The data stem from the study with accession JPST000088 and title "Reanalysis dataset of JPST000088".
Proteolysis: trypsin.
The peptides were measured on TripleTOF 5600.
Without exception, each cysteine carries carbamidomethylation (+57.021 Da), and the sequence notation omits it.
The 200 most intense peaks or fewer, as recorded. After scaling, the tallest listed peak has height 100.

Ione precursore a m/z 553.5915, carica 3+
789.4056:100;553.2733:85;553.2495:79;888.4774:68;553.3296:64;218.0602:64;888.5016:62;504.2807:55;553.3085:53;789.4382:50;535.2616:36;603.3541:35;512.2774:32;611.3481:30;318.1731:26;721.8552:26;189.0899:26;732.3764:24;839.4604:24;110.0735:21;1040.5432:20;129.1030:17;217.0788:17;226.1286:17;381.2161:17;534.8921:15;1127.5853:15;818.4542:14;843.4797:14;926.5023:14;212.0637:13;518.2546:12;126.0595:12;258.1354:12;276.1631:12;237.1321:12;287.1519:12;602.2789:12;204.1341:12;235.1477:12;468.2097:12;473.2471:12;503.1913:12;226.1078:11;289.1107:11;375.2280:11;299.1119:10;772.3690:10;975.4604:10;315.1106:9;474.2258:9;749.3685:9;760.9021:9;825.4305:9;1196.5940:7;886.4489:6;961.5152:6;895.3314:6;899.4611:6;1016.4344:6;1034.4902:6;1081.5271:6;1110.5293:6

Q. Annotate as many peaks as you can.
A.
110.0735	Imm-H
129.1030	y1-H2O
189.0899	a2
217.0788	b2
375.2280	y3
512.2774	y4
611.3481	y5
721.8552	y13²⁺
839.4604	y7
926.5023	y8
1040.5432	y9
1110.5293	y10-NH3
1127.5853	y10
1196.5940	y11-H2O

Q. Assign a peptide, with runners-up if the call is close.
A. SENNSSNSDIVHVEK (confidence 99%)

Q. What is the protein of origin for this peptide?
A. Bcl-2-like protein 13 (BCL2L13, Q9BXK5), residues 298 to 312.

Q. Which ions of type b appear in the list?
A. b2.